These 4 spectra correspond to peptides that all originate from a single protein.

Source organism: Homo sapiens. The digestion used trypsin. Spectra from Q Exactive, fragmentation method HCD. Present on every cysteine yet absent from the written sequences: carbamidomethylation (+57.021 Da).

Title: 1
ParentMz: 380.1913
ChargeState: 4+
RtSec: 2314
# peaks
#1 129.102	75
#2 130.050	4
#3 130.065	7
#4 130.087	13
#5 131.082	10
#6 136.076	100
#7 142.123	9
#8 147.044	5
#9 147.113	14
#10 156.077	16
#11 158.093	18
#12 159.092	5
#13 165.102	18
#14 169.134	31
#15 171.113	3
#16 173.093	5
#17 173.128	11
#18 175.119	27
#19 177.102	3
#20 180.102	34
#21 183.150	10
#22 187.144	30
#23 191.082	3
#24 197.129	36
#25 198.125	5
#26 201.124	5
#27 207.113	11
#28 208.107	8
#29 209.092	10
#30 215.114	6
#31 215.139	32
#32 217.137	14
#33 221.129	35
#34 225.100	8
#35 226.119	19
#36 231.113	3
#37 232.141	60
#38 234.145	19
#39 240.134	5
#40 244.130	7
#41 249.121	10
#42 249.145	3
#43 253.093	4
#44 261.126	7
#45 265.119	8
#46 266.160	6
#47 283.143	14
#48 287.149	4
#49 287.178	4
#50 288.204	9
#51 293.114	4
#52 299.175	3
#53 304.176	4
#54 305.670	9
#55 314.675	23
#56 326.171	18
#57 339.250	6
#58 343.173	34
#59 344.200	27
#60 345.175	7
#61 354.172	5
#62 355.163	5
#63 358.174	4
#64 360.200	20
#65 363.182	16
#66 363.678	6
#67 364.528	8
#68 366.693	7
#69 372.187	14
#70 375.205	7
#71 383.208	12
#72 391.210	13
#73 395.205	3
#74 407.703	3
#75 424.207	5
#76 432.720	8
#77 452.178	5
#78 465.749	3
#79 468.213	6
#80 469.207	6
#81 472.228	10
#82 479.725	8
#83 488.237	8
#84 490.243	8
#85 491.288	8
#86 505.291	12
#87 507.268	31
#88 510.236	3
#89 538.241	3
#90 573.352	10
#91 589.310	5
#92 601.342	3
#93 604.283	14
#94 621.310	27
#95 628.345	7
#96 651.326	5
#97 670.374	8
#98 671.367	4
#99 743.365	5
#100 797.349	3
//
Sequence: ITFYEDKNFQGR [99%]
Fragment assignments: immonium Y 136.076; y(2) 232.141; b(2)-18 197.129; y(3)-17 343.173; b(2) 215.139; y(4) 507.268; a(2) 187.144; y(1) 175.119; b(3)-18 344.200; y(5) 621.310; y(3) 360.200; y(1)-17 158.093; y(5)-17 604.283; y(8)-18^2 488.237; y(7)^2 432.720; y(4)-17 490.243; y(6)^2 375.205; y(6)-17^2 366.693; y(2)-17 215.114; y(7)-17^2 424.207; DKN internal 358.174

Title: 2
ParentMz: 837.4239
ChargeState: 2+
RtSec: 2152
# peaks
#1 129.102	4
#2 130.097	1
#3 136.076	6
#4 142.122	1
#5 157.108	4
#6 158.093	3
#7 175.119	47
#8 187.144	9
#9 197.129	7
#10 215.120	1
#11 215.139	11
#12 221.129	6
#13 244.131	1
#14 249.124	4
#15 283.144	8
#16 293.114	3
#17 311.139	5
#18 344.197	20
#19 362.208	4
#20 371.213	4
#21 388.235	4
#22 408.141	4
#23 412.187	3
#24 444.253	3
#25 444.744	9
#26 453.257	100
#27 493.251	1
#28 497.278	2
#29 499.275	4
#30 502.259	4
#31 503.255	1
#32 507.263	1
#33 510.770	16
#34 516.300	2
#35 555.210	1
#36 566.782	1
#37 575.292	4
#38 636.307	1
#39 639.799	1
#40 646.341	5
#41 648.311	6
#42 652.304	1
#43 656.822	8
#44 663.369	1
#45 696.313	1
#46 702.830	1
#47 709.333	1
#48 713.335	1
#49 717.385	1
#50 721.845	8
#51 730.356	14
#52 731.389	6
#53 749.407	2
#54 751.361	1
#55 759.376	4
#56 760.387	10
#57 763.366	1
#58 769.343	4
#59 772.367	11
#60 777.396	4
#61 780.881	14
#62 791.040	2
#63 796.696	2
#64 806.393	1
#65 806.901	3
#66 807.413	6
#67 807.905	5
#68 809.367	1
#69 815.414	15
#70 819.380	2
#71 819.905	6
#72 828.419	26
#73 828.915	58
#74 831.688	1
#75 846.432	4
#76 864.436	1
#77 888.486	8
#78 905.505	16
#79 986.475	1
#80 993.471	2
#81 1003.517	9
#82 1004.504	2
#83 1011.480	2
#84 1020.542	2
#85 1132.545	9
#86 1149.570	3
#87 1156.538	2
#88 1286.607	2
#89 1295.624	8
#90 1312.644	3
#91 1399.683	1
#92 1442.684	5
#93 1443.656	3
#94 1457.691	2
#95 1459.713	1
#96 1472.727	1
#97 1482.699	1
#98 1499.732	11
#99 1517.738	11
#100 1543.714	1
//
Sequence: ITFYEDKNFQGRR [99%]
Fragment assignments: y(7)^2 453.257; precursor-17^2 828.915; y(1) 175.119; precursor-18^2 828.419; b(3)-18 344.197; y(7) 905.505; y(8)^2 510.770; y(12)^2 780.881; y(11)^2 730.356; y(12)-17^2 772.367; b(2) 215.139; b(12) 1499.732; y(6)-17 760.387; y(9)-17 1132.545; y(7)-17^2 444.744; y(8)-17 1003.517; a(2) 187.144; y(7)-17 888.486; y(11)-17^2 721.845; y(10)-17 1295.624; y(10)^2 656.822; FY-28 internal 283.144; b(2)-18 197.129; TF-28 internal 221.129; immonium Y 136.076; y(10)-17^2 648.311; y(11)-17 1442.684; FY internal 311.139; y(5)-17 646.341; TF internal 249.124; y(4)-17 499.275; YED internal 408.141; y(3)-17 371.213; b(6) 769.343; b(3) 362.208; y(8)-17^2 502.259; y(1)-18 157.108; y(9)^2 575.292; y(10) 1312.644; YE internal 293.114; TFY internal 412.187; y(1)-17 158.093; y(9) 1149.570; b(8)-18 993.471; y(4) 516.300; b(10) 1286.607; y(8) 1020.542; b(8) 1011.480; y(5) 663.369; y(11) 1459.713; y(12)-17 1543.714; b(5)-18 636.307; b(12)-17 1482.699; b(4)-18 507.263; FYED internal 555.210; DK internal 244.131; y(9)-17^2 566.782

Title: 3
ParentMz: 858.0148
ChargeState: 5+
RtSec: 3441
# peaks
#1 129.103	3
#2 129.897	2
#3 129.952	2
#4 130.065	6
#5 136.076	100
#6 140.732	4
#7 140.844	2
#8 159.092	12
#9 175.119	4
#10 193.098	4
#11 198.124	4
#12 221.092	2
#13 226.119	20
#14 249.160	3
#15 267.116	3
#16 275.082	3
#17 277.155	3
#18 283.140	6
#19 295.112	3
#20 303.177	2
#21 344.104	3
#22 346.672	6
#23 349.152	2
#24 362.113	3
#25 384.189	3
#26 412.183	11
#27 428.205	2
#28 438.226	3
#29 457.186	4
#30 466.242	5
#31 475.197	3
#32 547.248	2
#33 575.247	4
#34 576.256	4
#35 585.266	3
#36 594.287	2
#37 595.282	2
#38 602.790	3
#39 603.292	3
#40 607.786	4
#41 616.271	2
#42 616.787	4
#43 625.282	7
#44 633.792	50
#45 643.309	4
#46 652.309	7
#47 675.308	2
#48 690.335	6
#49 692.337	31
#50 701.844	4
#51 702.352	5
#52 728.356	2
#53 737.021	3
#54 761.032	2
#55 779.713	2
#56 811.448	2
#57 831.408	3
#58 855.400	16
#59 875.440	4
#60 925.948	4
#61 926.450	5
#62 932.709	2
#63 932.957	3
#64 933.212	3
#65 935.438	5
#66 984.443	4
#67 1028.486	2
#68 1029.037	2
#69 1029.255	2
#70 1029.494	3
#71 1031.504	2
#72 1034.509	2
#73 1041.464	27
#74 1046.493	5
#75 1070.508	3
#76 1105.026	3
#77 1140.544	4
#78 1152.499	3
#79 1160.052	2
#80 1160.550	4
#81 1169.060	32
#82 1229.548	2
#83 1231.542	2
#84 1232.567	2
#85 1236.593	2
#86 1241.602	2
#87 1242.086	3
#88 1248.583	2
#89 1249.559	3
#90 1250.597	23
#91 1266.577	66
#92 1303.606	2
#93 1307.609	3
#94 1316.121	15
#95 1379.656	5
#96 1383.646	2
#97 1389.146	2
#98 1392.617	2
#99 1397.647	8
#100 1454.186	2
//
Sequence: CNSIKVEGGTWAVYERPNFAGYMYILPQGEYPEYQR [99%]
Fragment assignments: immonium Y 136.076; y(10) 1266.577; y(10)^2 633.792; b(21)^2 1169.060; y(5) 692.337; y(8) 1041.464; b(22)^2 1250.597; PQ internal 226.119; y(6) 855.400; b(23)^2 1316.121; immonium W 159.092; PQGE internal 412.183; b(24)^2 1397.647; b(12)^2 652.309; y(10)-17^2 625.282; y(11)^2 690.335; PQG internal 283.140; y(5)^2 346.672; b(16)^2 iso1 926.450; y(3) 466.242; y(11) 1379.656; b(10) 1046.493; b(4)-18 457.186; PQ-28 internal 198.124; y(7) 984.443; y(1) 175.119; b(11)^2 616.787; b(16)^2 925.948; b(11)-18^2 607.786; b(20)^2 1140.544; b(21)-17^2 1160.550; y(9)-18^2 576.256; b(13)^2 701.844; GY-28 internal 193.098; b(12)-18^2 643.309; PQGEY internal 575.247; y(9)-17 1152.499; YM-28 internal 267.116; b(3) 362.113; b(22)-17^2 1242.086; YI-28 internal 249.160; b(4) 475.197; b(7) 831.408; b(5) 603.292; b(19)^3 737.021; y(9)^2 585.266; YM internal 295.112; b(19)^2 1105.026; b(2) 275.082; b(23)-17^2 1307.609; YI internal 277.155; y(10)-17 1249.559; b(3)-18 344.104; y(4) 595.282; b(21)-18^2 1160.052; b(18)^2 1031.504; b(11) 1232.567; y(2) 303.177; b(12) 1303.606; b(21)^3 779.713; y(6)^2 428.205; y(5)-17 675.308; b(10)-18 1028.486; GY internal 221.092; b(25)^2 1454.186

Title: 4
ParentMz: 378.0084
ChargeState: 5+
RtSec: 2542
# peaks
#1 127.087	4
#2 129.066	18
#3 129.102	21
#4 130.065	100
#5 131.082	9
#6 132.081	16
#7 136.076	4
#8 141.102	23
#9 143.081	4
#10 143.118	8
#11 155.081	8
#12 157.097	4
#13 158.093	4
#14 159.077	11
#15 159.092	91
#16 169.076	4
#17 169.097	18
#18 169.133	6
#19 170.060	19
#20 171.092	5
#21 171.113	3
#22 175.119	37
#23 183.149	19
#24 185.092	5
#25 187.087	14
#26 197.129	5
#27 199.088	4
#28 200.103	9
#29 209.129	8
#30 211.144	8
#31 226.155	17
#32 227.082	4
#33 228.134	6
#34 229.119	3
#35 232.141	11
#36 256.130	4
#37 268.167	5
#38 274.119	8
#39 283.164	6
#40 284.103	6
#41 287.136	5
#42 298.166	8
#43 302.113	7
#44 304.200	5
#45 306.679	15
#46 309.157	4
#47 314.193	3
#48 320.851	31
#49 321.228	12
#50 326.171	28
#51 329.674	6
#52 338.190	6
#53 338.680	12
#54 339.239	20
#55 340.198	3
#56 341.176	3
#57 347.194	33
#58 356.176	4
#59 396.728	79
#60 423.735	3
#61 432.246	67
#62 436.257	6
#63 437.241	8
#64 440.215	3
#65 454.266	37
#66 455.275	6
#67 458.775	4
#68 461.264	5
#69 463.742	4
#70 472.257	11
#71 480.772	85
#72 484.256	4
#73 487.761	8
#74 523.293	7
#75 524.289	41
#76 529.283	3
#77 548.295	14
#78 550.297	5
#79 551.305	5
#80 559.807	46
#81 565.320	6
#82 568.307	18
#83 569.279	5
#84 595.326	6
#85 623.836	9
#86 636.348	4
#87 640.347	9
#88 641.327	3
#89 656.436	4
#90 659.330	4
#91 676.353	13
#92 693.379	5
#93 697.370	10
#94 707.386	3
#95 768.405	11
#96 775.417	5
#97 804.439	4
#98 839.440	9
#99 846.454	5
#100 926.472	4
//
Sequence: KPIDWGAASPAVQSFRR [99%]
Fragment assignments: immonium W 159.092; y(8)^2 480.772; y(6)^2 396.728; y(7)^2 432.246; y(10)^2 559.807; y(9)^2 524.289; b(4) 454.266; y(1) 175.119; y(5)^2 347.194; y(8)^3 320.851; PID internal 326.171; PA-28 internal 141.102; b(3) 339.239; PI-28 internal 183.149; GA internal 129.066; PA internal 169.097; b(2) 226.155; y(4)-17 548.295; y(5)-17 676.353; b(3)-18 321.228; y(5)-17^2 338.680; b(7) 768.405; AS internal 159.077; y(8)-17^2 472.257; b(6) 697.370; y(12)^2 623.836; b(8) 839.440; AS-28 internal 131.082; b(5) 640.347; GAA internal 200.103; b(2)-17 209.129; PI internal 211.144; b(4)-17 437.241; AV-28 internal 143.118; DW-28 internal 274.119; DW internal 302.113; y(4) 565.320; y(4)^2 283.164; b(4)-18 436.257; VQ internal 228.134; y(5)-18^2 338.190; y(11)^2 595.326; y(6)-17 775.417; SP internal 185.092; y(7)-17 846.454; y(3)-17 461.264; PAV internal 268.167; y(5) 693.379; GAAS internal 287.136; ASP internal 256.130; AA internal 143.081; b(9)^2 463.742; b(9) 926.472; SP-28 internal 157.097; y(1)-17 158.093; AV internal 171.113; ID internal 229.119; y(7)-17^2 423.735; y(2)-17 314.193

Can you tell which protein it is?
Gamma-crystallin S (CRYGS, P22914).

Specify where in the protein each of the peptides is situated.
ITFYEDKNFQGR (8-19), ITFYEDKNFQGRR (8-20), CNSIKVEGGTWAVYERPNFAGYMYILPQGEYPEYQR (37-72), KPIDWGAASPAVQSFRR (159-175).

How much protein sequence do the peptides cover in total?
Together they cover 66 out of 178 residues (37%).